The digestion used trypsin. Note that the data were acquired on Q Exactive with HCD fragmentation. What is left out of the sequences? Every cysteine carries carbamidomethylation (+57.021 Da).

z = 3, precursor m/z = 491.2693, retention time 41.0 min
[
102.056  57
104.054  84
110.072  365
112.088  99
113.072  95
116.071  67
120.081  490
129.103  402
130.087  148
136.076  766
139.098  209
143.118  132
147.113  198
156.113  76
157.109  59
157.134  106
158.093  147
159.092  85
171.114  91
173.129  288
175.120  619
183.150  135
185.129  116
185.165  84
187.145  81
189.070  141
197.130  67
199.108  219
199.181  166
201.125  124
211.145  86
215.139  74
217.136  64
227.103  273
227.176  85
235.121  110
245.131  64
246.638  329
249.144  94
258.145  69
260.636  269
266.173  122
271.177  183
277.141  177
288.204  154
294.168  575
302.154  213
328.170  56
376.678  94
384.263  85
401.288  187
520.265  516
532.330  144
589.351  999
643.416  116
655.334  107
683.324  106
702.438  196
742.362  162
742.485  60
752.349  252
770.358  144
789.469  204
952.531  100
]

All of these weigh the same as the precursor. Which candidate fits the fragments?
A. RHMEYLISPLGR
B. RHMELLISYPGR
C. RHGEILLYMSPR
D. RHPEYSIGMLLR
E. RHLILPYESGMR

Answer: D

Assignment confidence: 0.99
Peak identities: 102.056 -> Imm-E; 104.054 -> Imm-M; 110.072 -> Imm-H; 112.088 -> Imm-R-NH3; 136.076 -> Imm-Y; 143.118 -> int IG-CO; 157.109 -> y1-H2O; 158.093 -> y1-NH3; 171.114 -> int IG; 173.129 -> int SI-CO; 175.120 -> y1; 189.070 -> int GM; 199.108 -> int PE-CO; 199.181 -> int LL-CO; 201.125 -> int SI; 217.136 -> int ML-CO; 227.103 -> int PE; 227.176 -> int LL; 235.121 -> int HP; 245.131 -> int ML; 258.145 -> int SIG; 260.636 -> b4^2; 266.173 -> a2; 271.177 -> y2-NH3; 277.141 -> b2-NH3; 288.204 -> y2; 294.168 -> b2; 302.154 -> int IGM; 376.678 -> b6-H2O^2; 384.263 -> y3-NH3; 401.288 -> y3; 520.265 -> b4; 532.330 -> y4; 589.351 -> y5; 655.334 -> a5; 683.324 -> b5; 702.438 -> y6; 742.362 -> a6; 752.349 -> b6-H2O; 770.358 -> b6; 789.469 -> y7; 952.531 -> y8